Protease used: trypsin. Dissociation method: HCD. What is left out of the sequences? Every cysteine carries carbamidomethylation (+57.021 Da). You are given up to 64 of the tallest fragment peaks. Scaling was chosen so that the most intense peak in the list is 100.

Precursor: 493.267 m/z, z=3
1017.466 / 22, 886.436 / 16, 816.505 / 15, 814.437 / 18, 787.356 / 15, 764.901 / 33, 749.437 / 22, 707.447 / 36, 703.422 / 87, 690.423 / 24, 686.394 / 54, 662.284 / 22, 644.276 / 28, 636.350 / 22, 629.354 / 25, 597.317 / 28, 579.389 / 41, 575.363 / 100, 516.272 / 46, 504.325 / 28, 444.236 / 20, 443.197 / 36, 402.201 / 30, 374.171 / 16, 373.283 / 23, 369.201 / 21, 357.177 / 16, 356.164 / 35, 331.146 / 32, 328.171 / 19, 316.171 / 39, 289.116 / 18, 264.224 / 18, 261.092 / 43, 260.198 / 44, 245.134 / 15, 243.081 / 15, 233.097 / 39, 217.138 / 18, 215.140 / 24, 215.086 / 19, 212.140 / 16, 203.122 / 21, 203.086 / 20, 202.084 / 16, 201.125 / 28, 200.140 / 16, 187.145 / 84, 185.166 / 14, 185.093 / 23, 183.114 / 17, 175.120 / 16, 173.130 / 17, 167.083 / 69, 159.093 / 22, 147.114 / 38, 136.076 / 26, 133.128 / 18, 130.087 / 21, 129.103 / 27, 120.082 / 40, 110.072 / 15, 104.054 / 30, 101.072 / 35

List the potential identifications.
1. EMISSNIQAMIIK (0.99)

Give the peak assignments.
y1 at 147.11, y2 at 260.20, y3 at 373.28, y3 2+ at 187.15, y4 at 504.33, y5 at 575.36, y6 at 703.42, y7 at 816.51, b2 at 261.09, b6 at 662.28, y1-H2O at 129.10, y1-NH3 at 130.09, y6-NH3 at 686.39, b2-H2O at 243.08, b3-H2O at 356.16, b4-H2O at 443.20, b6-H2O at 644.28, a2 at 233.10, int IS-CO at 173.13, int IS-H2O at 183.11, int IS at 201.13, int SN at 202.08, int AM at 203.09, int MI-CO at 217.14, int MI at 245.13, int SSN at 289.12, int AMI at 316.17, int QAM at 331.15, int ISSN at 402.20, immonium Q at 101.07, immonium M at 104.05

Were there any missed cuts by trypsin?
No missed sites.

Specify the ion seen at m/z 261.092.
m/z 261.092 corresponds to b2, i.e. the first 2 residues (EM), charge 1+.

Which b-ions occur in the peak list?
b2 and b6.

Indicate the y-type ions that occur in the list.
y1, y2, y3, y4, y5, y6 and y7.